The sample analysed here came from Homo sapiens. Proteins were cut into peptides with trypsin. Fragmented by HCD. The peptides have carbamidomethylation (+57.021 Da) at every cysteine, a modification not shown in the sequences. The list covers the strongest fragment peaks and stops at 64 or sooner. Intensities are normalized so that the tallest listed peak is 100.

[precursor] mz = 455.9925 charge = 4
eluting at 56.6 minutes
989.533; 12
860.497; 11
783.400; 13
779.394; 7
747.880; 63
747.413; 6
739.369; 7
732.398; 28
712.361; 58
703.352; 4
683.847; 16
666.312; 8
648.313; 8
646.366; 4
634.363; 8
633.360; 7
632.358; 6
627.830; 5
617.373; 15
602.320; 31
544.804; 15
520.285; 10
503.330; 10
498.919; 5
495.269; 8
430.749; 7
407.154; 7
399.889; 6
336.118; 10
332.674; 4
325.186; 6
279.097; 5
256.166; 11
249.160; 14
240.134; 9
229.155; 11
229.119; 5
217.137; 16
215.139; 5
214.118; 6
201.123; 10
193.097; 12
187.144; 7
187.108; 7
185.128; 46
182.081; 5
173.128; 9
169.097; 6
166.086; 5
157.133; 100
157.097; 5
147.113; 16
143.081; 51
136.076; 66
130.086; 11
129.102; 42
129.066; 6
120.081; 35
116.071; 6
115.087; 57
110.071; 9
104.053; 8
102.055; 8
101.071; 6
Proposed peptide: ALAAAGYDVEKN[Deamidated]NSRIK
Est. probability: 98%
Mass error: -1.1 ppm; Intensity explained: 75%; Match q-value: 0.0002; Precursor neutral mass: 1819.941 Da
Interpreted peaks: internal-AG-CO (101.071) | imm E (102.055) | internal-AA-CO (115.087) | internal-AG (129.066) | y1-H2O+ (129.102) | y1-NH3+ (130.086) | imm Y (136.076) | internal-AA (143.081) | y1+ (147.113) | a2+ (157.133) | b2+ (185.128) | internal-VE-CO (201.123) | internal-AAA (214.118) | internal-VE (229.119) | b3+ (256.166) | internal-YD (279.097) | internal-GYD (336.118) | internal-AGYD (407.154) | y7++ (430.749) | y8++ (495.269) | y13+++ (498.919) | y4+ (503.330) | y9++ (544.804) | y10++ (602.320) | y5+ (617.373) | y11++ (683.847) | y12-H2O++ (703.352) | y12++ (712.361) | y6+ (732.398) | y13-NH3++ (739.369) | y13++ (747.880) | y14++ (783.400) | y7+ (860.497) | y8+ (989.533)